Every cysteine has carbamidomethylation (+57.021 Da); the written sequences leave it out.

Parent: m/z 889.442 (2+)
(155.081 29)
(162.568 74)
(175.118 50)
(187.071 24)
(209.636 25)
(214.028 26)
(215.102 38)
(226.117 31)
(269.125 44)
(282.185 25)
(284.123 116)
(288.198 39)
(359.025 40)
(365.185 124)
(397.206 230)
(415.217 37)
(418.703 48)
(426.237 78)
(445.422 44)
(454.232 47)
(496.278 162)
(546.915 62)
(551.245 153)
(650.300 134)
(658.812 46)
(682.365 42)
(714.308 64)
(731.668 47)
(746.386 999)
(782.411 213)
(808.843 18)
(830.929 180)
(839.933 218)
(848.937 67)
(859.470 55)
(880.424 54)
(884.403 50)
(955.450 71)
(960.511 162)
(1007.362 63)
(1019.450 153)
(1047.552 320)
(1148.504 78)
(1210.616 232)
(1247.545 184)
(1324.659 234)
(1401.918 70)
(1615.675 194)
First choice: GPEGLNYSTLPGNIMSK (prob. 0.99)
PTMs: none
Formula: C77H124N20O26S
Intensity explained: 54%
Backbone bonds with an ion: 9 of 16
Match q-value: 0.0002
Precursor neutral mass: 1776.869 Da
Order taken from the database: G1-P2, G4-L5, P11-I14, M15-K17
Identified fragments:
y3	365.185
y7	746.386
y8	859.470
y9	960.511
y10	1047.552
y11	1210.616
y12	1324.659
b2	155.081
b3	284.123
b5	454.232
b6-NH3	551.245
b7-NH3	714.308
a5	426.237
precursor-H2O++	880.424
int. EG	187.071
int. PGN	269.125
int. PEGL	397.206

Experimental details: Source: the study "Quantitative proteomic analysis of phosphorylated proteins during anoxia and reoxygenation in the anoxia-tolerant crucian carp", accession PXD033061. Taxonomy: Carassius carassius. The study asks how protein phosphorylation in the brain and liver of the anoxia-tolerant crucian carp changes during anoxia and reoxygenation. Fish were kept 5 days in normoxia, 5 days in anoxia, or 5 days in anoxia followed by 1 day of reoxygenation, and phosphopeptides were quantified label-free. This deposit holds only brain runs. Sample conditions: material: brain; extract: phosphopeptides (TiO2 enrichment). Cleavage enzyme: trypsin. Spectrometer: Q Exactive.